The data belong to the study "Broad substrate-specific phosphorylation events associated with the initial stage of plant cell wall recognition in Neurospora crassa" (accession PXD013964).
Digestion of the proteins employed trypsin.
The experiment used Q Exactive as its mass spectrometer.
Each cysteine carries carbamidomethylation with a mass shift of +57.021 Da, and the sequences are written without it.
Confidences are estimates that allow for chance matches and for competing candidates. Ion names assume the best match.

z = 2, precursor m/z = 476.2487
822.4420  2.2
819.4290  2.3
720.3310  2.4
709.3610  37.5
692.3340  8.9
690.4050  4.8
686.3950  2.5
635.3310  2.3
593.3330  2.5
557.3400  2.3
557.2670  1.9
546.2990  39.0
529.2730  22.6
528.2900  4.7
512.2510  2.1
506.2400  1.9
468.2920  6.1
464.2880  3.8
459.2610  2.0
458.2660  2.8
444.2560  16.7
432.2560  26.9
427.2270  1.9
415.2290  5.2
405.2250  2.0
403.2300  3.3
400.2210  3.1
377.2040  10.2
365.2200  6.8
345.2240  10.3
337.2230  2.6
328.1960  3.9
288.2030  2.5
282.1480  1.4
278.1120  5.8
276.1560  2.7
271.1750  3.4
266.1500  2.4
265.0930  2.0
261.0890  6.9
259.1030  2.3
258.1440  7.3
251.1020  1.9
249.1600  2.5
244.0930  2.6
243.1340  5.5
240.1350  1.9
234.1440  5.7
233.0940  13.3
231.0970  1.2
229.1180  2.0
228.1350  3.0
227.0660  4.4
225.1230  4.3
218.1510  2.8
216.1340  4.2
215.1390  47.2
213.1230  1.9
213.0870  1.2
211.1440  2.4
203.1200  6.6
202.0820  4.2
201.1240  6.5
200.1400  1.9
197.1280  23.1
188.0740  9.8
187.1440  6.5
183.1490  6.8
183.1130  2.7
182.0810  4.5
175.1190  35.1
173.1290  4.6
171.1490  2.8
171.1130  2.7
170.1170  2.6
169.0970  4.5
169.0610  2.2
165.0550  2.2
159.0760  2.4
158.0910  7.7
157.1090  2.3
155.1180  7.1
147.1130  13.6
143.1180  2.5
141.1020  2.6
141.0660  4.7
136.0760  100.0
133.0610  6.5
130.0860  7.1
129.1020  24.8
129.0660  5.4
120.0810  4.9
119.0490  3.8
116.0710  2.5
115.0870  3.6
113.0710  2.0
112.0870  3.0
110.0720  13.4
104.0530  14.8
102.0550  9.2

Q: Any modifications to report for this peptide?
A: No.

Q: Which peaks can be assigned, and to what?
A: [(175.1190, "y1"), (288.2030, "y2"), (345.2240, "y3"), (432.2560, "y4"), (546.2990, "y5"), (709.3610, "y6"), (822.4420, "y7"), (243.1340, "b2"), (157.1090, "y1-H2O"), (158.0910, "y1-NH3"), (271.1750, "y2-NH3"), (328.1960, "y3-NH3"), (415.2290, "y4-NH3"), (528.2900, "y5-H2O"), (529.2730, "y5-NH3"), (692.3340, "y6-NH3"), (225.1230, "b2-H2O"), (102.0550, "a1"), (215.1390, "a2"), (143.1180, "GL-CO internal"), (171.1130, "GL internal"), (202.0820, "NS internal"), (240.1350, "SGL-H2O internal"), (258.1440, "SGL internal"), (259.1030, "NSG internal"), (278.1120, "YN internal"), (112.0870, "imm(R-NH3)"), (136.0760, "imm(Y)")]

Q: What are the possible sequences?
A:
* ELYNSGLR	0.99